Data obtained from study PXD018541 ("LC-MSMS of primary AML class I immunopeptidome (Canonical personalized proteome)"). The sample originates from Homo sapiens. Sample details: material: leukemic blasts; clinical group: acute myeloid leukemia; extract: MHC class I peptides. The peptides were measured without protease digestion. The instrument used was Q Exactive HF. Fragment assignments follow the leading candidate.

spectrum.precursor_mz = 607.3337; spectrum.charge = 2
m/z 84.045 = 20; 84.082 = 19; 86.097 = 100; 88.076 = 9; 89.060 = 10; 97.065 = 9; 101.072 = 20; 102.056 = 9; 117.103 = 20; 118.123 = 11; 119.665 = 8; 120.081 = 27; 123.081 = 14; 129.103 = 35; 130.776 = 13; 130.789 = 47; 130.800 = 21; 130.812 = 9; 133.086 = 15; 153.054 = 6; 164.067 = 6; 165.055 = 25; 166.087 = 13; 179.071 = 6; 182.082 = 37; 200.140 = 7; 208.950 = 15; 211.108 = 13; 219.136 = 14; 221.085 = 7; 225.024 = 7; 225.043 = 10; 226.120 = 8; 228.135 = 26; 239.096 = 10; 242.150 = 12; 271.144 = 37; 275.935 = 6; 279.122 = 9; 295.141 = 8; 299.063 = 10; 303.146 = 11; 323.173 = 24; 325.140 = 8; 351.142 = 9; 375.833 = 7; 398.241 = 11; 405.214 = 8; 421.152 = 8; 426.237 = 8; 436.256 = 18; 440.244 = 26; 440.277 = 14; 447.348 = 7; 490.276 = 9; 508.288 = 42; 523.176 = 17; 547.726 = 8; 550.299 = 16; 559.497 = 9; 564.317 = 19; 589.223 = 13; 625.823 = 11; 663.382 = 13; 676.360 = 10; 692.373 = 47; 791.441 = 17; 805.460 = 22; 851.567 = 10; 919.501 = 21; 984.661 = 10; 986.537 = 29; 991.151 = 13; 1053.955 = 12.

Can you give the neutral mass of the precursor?
The m/z less the proton mass (1.00728), all multiplied by 2, is 1212.653 Da.

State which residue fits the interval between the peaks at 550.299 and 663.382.
The residue matching the gap of 113.083 is leucine or isoleucine (L/I), residue mass 113.084.

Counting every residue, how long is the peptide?
Its length is 10 residues.

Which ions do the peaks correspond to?
- 182.082: y1 +Y
- 986.537: y8
- 228.135: b2 +VQ
- 550.299: b5 +PPQ
- 663.382: b6 +L
- 791.441: b7 +Q
- 919.501: b8 +Q
- 211.108: b2-NH3
- 405.214: b4-NH3
- 200.140: a2
- 323.173: int QPP
- 436.256: int PPQL
- 564.317: int PPQLQ
- 692.373: int PPQLQQ
- 84.045: imm Q-NH3
- 86.097: imm L/I
- 101.072: imm Q

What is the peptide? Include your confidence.
* VQPPQLQQLY (prob. 99%)

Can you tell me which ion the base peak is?
The ion imm L/I accounts for m/z 86.097: the immonium ion of leucine or isoleucine.

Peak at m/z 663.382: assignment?
m/z 663.382 is identified as b6, representing the first 6 residues (VQPPQL), charge 1+.

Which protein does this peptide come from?
Transcription factor PU.1 (SPI1, P17947), residues 76 to 85.

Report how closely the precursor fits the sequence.
The calculated value is m/z 607.3324, and the resulting error is +2.1 ppm.